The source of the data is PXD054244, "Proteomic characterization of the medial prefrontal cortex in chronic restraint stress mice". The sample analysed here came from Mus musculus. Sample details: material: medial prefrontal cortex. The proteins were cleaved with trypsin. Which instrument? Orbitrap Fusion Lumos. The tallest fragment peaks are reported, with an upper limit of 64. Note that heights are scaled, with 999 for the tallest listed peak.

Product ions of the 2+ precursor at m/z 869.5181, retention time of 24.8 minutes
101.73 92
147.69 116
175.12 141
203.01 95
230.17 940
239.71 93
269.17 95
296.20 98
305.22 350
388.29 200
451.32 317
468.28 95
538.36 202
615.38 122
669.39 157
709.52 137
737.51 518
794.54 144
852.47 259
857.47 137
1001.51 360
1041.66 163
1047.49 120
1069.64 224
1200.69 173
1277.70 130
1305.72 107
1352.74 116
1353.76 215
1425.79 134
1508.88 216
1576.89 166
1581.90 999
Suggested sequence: [TMTpro]-K[TMTpro]GSGMMSK[TMTpro]
Probability correct: 99%
Alternative assignments: none
Formula: C56[13C]21H135N13[15N]6O20S2
Theoretical neutral mass: 1737.0099 Da
Precursor mass error: +6.8 ppm
Explained intensity: 37%
Backbone bonds with an ion: 6 of 7
From protein: Calretinin (Calb2, Q08331)
Residues: 53-60
Taxon: Mus musculus
Precursor neutral mass: 1737.022 Da
Order not fixed by the main ion series: G4-M5
Marked peaks:
101.73 92 ?
147.69 116 ?
175.12 141 ?
203.01 95 ?
230.17 940 ?
239.71 93 ?
269.17 95 ?
296.20 98 ?
305.22 350 cleaved tag
388.29 200 ?
451.32 317 y1
468.28 95 ?
538.36 202 y2
615.38 122 ?
669.39 157 y3
709.52 137 a1
737.51 518 b1
794.54 144 b2
852.47 259 ?
857.47 137 y5
1001.51 360 y7
1041.66 163 ?
1047.49 120 ?
1069.64 224 b5
1200.69 173 b6
1277.70 130 ?
1305.72 107 ?
1352.74 116 ?
1353.76 215 ?
1425.79 134 ?
1508.88 216 ?
1576.89 166 ?
1581.90 999 ?